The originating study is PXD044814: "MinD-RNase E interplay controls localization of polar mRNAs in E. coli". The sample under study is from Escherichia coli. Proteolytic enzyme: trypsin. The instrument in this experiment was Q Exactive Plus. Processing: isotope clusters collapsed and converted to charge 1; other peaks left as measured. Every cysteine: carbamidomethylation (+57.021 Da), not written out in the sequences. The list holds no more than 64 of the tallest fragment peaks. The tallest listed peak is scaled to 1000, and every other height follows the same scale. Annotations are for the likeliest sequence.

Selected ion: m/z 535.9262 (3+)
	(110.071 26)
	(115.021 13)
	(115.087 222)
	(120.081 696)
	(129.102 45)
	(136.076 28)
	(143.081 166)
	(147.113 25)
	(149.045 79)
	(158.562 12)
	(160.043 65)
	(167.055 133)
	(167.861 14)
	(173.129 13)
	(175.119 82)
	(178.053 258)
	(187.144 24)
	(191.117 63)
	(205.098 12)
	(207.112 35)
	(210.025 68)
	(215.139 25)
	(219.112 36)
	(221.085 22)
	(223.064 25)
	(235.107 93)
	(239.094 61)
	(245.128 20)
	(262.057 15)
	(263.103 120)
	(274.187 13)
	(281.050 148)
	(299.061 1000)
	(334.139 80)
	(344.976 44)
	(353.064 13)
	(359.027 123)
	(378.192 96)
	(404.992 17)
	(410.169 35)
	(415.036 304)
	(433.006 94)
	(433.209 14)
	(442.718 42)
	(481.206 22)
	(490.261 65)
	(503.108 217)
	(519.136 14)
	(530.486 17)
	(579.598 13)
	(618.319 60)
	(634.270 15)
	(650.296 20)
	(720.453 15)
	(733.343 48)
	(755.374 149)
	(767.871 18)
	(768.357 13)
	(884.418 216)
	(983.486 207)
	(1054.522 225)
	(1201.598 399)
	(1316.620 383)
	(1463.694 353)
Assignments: 175.12 = y1 +R, 490.26 = y4 +SVE, 618.32 = y5 +Q, 755.37 = y6 +H, 378.19 = y6²⁺, 884.42 = y7 +E, 442.72 = y7²⁺, 983.49 = y8 +V, 1054.52 = y9 +A, 1201.60 = y10 +F, 1316.62 = y11 +D, 1463.69 = y12 +F, 767.87 = y13²⁺ +A, 143.08 = b2 +AA, 650.30 = y11-NH3²⁺, 115.09 = a2, 191.12 = internal AF-CO, 219.11 = internal AF, 235.11 = internal FD-CO, 263.10 = internal FD, 334.14 = internal AFD, 410.17 = internal FDF, 433.21 = internal DFAV, 481.21 = internal AFDF, 110.07 = immonium H, 120.08 = immonium F
First choice: AAFDFAVEHQSVER - very high
PTMs: none; Explained intensity: 56%; Source protein: ATP synthase subunit delta (atpH, P0ABA5); Location: 14-27; Protein's organism: Escherichia coli; Order taken from the database: S11-E13